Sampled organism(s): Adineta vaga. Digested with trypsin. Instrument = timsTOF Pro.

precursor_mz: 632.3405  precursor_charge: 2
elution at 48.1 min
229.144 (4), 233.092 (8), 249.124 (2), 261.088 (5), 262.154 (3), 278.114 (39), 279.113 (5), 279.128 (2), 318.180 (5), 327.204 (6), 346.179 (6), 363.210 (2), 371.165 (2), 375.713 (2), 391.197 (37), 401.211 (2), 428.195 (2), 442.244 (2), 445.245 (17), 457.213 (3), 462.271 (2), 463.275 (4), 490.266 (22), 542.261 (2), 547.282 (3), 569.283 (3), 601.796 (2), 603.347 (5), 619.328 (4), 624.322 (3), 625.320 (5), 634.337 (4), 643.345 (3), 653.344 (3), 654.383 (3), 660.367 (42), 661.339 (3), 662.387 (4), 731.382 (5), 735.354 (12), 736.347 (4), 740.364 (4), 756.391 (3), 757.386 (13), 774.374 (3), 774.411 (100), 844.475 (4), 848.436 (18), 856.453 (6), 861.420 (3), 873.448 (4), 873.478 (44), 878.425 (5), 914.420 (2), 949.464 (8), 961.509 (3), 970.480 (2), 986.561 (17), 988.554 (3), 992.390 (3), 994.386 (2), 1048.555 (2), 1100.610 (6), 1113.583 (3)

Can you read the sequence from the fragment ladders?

Precursor neutral mass is 1262.666 Da (m/z 632.3405, charge state 2+).

y ions read from the C-terminal end; the starting point is water plus a proton (19.018):
y2 262.154: +243.136 = a gap consistent with D + K, or R + S
y? 603.347: +341.193 = an unassigned stretch
y? 660.367: +57.020 = G
y? 986.561: +326.194 = an unassigned stretch
y? 1100.610: +114.049 = N
MH+ minus the last y ion: 163.06 = Y

b-ion ladder, read starting at the N-terminus, from a single proton (1.007):
b2 278.114: +277.107 = a gap consistent with N + Y
b3 391.197: +113.083 = L/I
b4 490.266: +99.069 = V
b6 661.339: +171.073 = a gap consistent with G + N
b7 774.411: +113.072 = L/I
b8 873.478: +99.067 = V
Remainder from the last b ion to MH+ minus water: 372.19 = an unassigned stretch

Across the two ladders, b 490.266 to the complement of y 660.367: 114.05 = N
Across the two ladders, b 873.478 to the complement of y 262.154: 129.05 = E

Combined: YNLVNGLVE[243.136 Da]. These steps give only the mass of each gap. I and L are not distinguished.

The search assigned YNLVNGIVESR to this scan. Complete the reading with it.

SR accounts for the 243.136 gap (calc. 243.133).
Peptide mass: 1262.662 Da (calculated).

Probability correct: 99%
Peak annotations: 261.088 [b2-NH3], 262.154 [y2], 278.114 [b2], 327.204 [NLV internal], 363.210 [a3], 391.197 [b3], 462.271 [a4], 490.266 [b4], 603.347 [y5], 643.345 [y6-NH3], 660.367 [y6], 661.339 [b6], 756.391 [b7-H2O], 757.386 [b7-NH3], 774.411 [b7], 856.453 [b8-NH3], 873.478 [b8], 986.561 [y9], 1100.610 [y10]